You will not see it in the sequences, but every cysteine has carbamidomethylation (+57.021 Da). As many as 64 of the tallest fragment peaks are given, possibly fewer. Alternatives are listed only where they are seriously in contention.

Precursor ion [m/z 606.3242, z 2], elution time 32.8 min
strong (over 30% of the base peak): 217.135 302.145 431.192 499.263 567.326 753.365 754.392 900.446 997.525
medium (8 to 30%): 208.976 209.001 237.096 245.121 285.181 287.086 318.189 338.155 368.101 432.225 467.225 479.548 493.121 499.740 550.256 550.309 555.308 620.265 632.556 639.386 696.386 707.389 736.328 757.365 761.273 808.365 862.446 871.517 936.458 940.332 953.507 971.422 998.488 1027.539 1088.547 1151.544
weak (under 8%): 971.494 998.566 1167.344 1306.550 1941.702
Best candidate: ITPFGEPPTPR, 0.99
Formula: C56H86N14O16
Monoisotopic mass: 1210.6346 Da
Intensity explained: 33%
Backbone bonds with an ion: 5 of 10
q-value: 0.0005
Protein match: Serine/threonine-protein phosphatase (COLO4_25405, A0A1R3I360)
Organism: Corchorus olitorius
Observed mass: 1210.634 Da
Fragment annotation: 499.263 y9^2; 431.192 int PFGE; 997.525 y9; 567.326 y5; 753.365 y7; 900.446 y8; 550.309 y5-NH3; 696.386 y6

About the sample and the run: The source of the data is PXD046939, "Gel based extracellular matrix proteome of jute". The analysed material came from Corchorus olitorius. The sample: strain: O-4; material: seedling. The protease used was trypsin. Spectra from TripleTOF 6600.